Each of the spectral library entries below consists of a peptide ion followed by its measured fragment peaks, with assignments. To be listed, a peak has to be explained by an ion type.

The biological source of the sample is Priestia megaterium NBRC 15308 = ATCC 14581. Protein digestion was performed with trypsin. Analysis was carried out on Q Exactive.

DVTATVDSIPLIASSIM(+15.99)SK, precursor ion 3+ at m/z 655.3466
m/z: 145.096; Int: 81 = int TA-28
m/z: 147.113; Int: 108 = y1
m/z: 173.092; Int: 125 = int TA
m/z: 173.128; Int: 194 = int VT-28
m/z: 183.149; Int: 577 = int IP-28
m/z: 187.107; Int: 999 = a2
m/z: 201.123; Int: 121 = int VT
m/z: 211.144; Int: 474 = int IP
m/z: 215.102; Int: 362 = b2
m/z: 234.145; Int: 143 = y2
m/z: 298.139; Int: 476 = b3-18
m/z: 316.151; Int: 197 = b3
m/z: 317.183; Int: 169 = y3-64
m/z: 324.228; Int: 131 = int IPL
m/z: 369.176; Int: 141 = b4-18
m/z: 381.179; Int: 253 = y3
m/z: 395.267; Int: 70 = int PLIA
m/z: 430.266; Int: 119 = y4-64
m/z: 470.223; Int: 84 = b5-18
m/z: 494.265; Int: 69 = y4
m/z: 517.298; Int: 92 = y5-64
m/z: 581.298; Int: 159 = y5
m/z: 604.331; Int: 253 = y6-64
m/z: 668.329; Int: 219 = y6
m/z: 675.372; Int: 325 = y7-64
m/z: 739.363; Int: 340 = y7
m/z: 788.456; Int: 134 = y8-64
m/z: 852.455; Int: 157 = y8
m/z: 998.586; Int: 335 = y10-64
m/z: 1062.584; Int: 220 = y10
Assignment confidence: 99%